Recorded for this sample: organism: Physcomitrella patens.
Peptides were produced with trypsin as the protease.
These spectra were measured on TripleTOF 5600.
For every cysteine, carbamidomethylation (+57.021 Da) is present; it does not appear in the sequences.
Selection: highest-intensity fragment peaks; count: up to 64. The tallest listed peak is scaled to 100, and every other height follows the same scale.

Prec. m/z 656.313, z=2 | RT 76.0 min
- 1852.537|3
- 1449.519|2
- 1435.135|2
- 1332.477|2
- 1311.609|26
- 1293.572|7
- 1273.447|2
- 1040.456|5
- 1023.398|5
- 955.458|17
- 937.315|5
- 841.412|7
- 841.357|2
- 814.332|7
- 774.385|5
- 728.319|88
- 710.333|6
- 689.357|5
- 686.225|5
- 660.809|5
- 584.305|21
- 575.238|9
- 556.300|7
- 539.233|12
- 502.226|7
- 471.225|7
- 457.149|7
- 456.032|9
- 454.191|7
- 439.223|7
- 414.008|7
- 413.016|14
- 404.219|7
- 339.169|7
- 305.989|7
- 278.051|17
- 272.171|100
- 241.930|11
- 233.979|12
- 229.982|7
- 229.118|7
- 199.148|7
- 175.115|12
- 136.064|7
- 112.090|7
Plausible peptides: {"VEQNIPEDDPR": "near certain, 99%"}
PTMs: none; Share of listed intensity explained: 54%; Backbone bonds with an ion: 7 of 10
Assignments:
m/z 175.12: y_1
m/z 272.17: y_2
m/z 502.23: y_4
m/z 728.32: y_6
m/z 841.41: y_7
m/z 955.46: y_8
m/z 229.12: b_2
m/z 471.23: b_4
m/z 584.31: b_5
m/z 1040.46: b_9
m/z 339.17: b_3-H2O
m/z 454.19: b_4-NH3